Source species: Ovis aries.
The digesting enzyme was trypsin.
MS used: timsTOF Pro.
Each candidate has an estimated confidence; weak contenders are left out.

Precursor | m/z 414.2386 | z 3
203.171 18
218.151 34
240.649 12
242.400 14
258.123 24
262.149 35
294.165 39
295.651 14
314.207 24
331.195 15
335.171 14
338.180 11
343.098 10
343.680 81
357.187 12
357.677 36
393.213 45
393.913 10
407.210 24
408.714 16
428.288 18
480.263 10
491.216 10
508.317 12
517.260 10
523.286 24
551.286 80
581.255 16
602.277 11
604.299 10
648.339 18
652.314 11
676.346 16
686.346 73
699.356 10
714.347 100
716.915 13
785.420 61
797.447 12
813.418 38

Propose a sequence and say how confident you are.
{"HRWAYVPIAK": "99%"}

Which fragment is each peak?
218.151,y2
294.165,b2
314.207,y3-NH3
357.677,b5++
407.210,b6++
428.288,y4
523.286,a4
551.286,b4
714.347,b5
785.420,a6
813.418,b6

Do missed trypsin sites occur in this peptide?
Count: 1. Location: after R2.

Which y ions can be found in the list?
y2 and y4.

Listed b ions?
b2, b4, b5 and b6.

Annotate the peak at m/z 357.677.
m/z 357.677 is due to b5++, that is, the first 5 residues (HRWAY), charge 2+.